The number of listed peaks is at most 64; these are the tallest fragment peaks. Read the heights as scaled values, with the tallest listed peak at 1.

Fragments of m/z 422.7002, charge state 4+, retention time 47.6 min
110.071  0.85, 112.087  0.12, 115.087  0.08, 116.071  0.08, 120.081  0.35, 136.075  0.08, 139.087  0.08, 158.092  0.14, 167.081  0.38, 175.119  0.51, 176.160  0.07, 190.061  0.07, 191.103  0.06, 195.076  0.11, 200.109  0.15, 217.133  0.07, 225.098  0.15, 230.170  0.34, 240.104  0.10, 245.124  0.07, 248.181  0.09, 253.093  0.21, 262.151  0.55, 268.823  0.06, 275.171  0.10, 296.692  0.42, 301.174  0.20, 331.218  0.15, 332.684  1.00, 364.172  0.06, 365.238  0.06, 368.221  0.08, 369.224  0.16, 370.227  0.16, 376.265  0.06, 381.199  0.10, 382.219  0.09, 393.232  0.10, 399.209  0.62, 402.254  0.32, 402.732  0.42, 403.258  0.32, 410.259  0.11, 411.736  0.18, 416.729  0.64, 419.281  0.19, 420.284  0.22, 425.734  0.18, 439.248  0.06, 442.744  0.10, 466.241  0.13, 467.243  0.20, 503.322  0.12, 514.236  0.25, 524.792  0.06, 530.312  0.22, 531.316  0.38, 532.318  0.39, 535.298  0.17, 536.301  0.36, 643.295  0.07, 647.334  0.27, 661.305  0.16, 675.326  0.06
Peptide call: [TMT6plex]-YRDVS[Phospho]PFDHSR
ID confidence: firm, 99%
Mods: a TMT 6/10/11-plex tag on the N-terminus and phosphorylation on S5 | Calculated mass: 1686.7718 Da | Error: -0.1 ppm | Backbone bonds with an ion: 9 of 10 | Source protein: Tyrosine-protein phosphatase non-receptor type 1 (PTPN1, P18031) | Neutral mass: 1686.772 Da | Order taken from the database: S5-P6
Matched peaks: 110.071 imm(H); 112.087 imm(R-NH3); 120.081 imm(F); 136.075 imm(Y); 158.092 y1-NH3; 175.119 y1; 191.103 y3-H2O++; 200.109 y3++; 225.098 HS internal; 230.170 tag ion; 245.124 y2-NH3; 253.093 DH internal; 262.151 y2; 275.171 b2++; 332.684 b3++; 365.238 a1; 381.199 y3-H2O; 382.219 b4++; 393.232 b1; 399.209 y3; 416.729 b5-H3PO4++; 514.236 y4; 643.295 y5-H2O; 647.334 b3-NH3; 661.305 y5

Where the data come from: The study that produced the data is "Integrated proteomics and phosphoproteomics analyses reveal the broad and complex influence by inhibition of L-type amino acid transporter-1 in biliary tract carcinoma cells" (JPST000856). Taxonomy: Homo sapiens. Conditions of this sample: strain: KKU-100; material: biliary tract cancer cells; extract: IMAC phosphopeptide enrichment. The digestion used trypsin. Spectra were acquired on Q Exactive.